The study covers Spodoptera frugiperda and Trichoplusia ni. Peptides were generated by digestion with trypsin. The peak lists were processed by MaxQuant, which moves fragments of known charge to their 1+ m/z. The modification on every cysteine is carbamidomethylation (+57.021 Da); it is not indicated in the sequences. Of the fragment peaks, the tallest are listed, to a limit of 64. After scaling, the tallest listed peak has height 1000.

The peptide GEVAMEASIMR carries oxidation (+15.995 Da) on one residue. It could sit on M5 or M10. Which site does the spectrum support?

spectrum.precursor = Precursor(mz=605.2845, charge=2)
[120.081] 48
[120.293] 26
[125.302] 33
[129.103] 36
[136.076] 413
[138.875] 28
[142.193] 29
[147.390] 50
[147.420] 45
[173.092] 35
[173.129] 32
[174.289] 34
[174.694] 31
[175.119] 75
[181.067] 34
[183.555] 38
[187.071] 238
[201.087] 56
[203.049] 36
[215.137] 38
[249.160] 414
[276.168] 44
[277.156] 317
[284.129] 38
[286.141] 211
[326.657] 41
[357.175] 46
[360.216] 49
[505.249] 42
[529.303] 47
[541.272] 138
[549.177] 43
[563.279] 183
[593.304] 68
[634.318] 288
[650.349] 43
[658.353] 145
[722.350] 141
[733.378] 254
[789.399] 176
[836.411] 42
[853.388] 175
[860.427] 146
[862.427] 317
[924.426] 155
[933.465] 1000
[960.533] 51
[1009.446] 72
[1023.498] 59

y5 at 593.304 and y6 at 722.350 will fit M10 but will not fit M5. Site = M10; peptide = GEVAMEASIM[+15.9949]R.

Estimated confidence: 99%
Annotation: [(175.12, "y1"), (593.30, "y5"), (722.35, "y6"), (853.39, "y7"), (924.43, "y8"), (1023.50, "y9"), (187.07, "b2"), (286.14, "b3"), (357.18, "b4"), (505.25, "y4-NH3"), (658.35, "y6-CH4SO"), (860.43, "y8-CH4SO")]